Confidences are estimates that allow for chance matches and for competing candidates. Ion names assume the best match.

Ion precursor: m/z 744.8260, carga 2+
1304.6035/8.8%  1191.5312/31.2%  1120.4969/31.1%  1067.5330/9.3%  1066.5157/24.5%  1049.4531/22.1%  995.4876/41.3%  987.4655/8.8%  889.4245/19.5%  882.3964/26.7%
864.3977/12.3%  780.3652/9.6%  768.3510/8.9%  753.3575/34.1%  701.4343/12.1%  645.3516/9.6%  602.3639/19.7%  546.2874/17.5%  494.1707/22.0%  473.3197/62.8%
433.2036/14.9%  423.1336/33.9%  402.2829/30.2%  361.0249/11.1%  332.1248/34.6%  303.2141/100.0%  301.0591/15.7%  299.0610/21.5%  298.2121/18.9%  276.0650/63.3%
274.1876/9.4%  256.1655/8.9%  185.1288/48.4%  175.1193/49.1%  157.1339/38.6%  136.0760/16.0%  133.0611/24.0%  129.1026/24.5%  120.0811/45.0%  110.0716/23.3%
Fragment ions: y2 = 303.21, b2 = 276.07, y4 = 473.32, y1 = 175.12, AL internal = 185.13, imm. F = 120.08, y8 = 995.49, AL-CO internal = 157.13, y6 = 753.36, b3 = 423.13, y3 = 402.28, y7 = 882.40, y9 = 1066.52, b4 = 494.17, y5 = 602.36
Hits:
#1 DC(+57.02)FALEC(+47.98)EAVKR [90%]
PTMs: carbamidomethylation on C2 and trioxidation on C7 | Molecular formula: C60H97N17O23S2 | Mass error: -0.7 ppm | Cleavages seen: 10 of 11 | Stretches of unproven order: D1-C2

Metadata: organism=Enterobacter cloacae. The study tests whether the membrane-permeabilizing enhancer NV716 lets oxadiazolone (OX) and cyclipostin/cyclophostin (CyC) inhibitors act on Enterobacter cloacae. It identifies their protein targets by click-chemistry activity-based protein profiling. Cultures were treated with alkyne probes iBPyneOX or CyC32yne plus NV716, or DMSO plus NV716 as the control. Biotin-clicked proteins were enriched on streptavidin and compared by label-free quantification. The proteins were cleaved with trypsin. Instrument of acquisition: Q Exactive Plus. Fragment m/z values are singly charged equivalents where a charge could be assigned, and as recorded otherwise.